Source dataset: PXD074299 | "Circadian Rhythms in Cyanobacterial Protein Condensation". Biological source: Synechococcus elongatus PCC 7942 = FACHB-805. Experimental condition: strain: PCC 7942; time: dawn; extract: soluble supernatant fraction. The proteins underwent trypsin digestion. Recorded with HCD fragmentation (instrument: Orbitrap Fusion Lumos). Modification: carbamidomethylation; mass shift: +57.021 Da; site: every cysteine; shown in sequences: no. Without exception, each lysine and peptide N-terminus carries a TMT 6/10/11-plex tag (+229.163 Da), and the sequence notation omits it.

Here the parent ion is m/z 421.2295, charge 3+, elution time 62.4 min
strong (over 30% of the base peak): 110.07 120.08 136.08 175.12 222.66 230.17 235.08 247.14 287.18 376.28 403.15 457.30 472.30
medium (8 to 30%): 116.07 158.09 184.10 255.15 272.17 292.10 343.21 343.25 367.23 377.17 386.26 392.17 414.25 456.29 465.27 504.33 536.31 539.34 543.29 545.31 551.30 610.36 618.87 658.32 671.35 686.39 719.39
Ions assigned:
175.12 y1 +R
272.17 y2 +P
343.21 y3 +A
414.25 y4 +A
543.29 y5 +E
658.32 y6 +D
386.26 b2 +GV
457.30 b3 +A
719.39 b5 +FD
158.09 y1-17
255.15 y2-17
120.08 imm. F
230.17 tag ion
Best candidate: GVAFDEAAPR
Confidence in the match: 99%
Modified residues: only the fixed ones; Theoretical neutral mass: 1260.6665 Da; Error: +0.1 ppm; Share of listed intensity explained: 38%; Bond coverage: 8 of 9; From protein: Transcriptional regulator AbrB (Synpcc7942_1969, Q31LS0); Protein positions: 58-67; Neutral mass: 1260.667 Da